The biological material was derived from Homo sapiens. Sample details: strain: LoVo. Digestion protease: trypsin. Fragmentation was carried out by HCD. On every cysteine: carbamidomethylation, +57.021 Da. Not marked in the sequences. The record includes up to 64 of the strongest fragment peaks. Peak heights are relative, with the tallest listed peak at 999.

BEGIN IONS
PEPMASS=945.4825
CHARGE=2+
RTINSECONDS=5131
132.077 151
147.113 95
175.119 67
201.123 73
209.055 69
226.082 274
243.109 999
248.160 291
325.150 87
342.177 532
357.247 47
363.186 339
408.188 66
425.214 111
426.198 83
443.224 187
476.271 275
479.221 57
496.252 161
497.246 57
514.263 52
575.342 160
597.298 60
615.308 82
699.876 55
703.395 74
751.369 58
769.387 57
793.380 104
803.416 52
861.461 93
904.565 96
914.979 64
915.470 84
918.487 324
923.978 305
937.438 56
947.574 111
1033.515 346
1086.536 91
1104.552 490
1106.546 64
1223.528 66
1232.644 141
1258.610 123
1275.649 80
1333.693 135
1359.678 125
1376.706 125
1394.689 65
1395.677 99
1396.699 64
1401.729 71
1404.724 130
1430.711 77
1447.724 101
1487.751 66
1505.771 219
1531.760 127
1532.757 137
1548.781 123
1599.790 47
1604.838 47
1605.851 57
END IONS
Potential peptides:
#1 NQVTATK(carb)ADGGTQVIDTK 99%
Formula: C77H132N24O31; Calculated monoisotopic mass: 1888.9490 Da; Precursor error: +0.7 ppm; Intensity explained: 67%; Bond coverage: 15 of 17; From protein: Dihydrolipoyl dehydrogenase, mitochondrial (DLD, P09622); Taxon: Homo sapiens
Fragment assignments: 147.11 -> y1 | 248.16 -> y2 | 363.19 -> y3 | 476.27 -> y4 | 575.34 -> y5 | 703.40 -> y6 | 861.46 -> y8 | 918.49 -> y9 | 1033.52 -> y10 | 1104.55 -> y11 | 1275.65 -> y12 | 1376.71 -> y13 | 1447.72 -> y14 | 1548.78 -> y15 | 243.11 -> b2 | 342.18 -> b3 | 443.22 -> b4 | 514.26 -> b5 | 615.31 -> b6 | 1359.68 -> y13-NH3 | 1430.71 -> y14-NH3 | 1531.76 -> y15-NH3 | 226.08 -> b2-NH3 | 325.15 -> b3-NH3 | 425.21 -> b4-H2O | 426.20 -> b4-NH3 | 496.25 -> b5-H2O | 597.30 -> b6-H2O | 769.39 -> b7-NH3 | 201.12 -> internal-VT | 1532.76 -> y15-NH3 isotope